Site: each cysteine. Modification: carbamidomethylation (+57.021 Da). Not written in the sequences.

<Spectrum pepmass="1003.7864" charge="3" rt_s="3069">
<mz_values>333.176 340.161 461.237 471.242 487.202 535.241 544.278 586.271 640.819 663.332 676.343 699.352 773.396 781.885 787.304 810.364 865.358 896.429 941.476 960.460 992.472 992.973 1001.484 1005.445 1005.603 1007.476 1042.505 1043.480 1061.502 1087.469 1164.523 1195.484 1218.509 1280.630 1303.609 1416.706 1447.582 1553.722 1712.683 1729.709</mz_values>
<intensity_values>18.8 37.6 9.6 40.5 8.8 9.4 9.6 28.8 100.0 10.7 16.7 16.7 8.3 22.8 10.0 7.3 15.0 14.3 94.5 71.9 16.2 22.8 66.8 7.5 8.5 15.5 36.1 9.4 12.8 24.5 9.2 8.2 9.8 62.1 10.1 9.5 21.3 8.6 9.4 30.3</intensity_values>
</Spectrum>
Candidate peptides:
* EELYFQNYMNDPNAPGGQPATQQSGPR (fairly confident, 90%)
Molecular formula: C129H189N37O45S; Theoretical neutral mass: 3008.3359 Da; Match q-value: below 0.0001; Residues whose order the peaks leave open: E1-Y4, N10-D11, P12-N13, P15-Q18, P19-Q22, Q23-R27
Peak identities: 340.161 internal-NAPG; 471.242 y9^2; 535.241 b4; 544.278 y5; 640.819 y13^2; 676.343 y14^2; 781.885 y16^2; 810.364 b6; 941.476 y9; 1043.480 y20^2; 1087.469 b8; 1164.523 y22^2; 1218.509 b9; 1280.630 y13; 1447.582 b11; 1712.683 b14-NH3; 1729.709 b14

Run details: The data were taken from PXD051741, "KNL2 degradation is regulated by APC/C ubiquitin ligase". Sample from Arabidopsis thaliana. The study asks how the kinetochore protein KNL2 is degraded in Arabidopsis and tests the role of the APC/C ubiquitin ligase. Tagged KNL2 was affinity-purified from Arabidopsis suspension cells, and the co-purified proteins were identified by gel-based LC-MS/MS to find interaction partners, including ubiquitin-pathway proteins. Sample details: extract: IgG bead affinity purification, in-gel tryptic digest. Proteolysis was carried out with trypsin. Instrument of acquisition: maXis.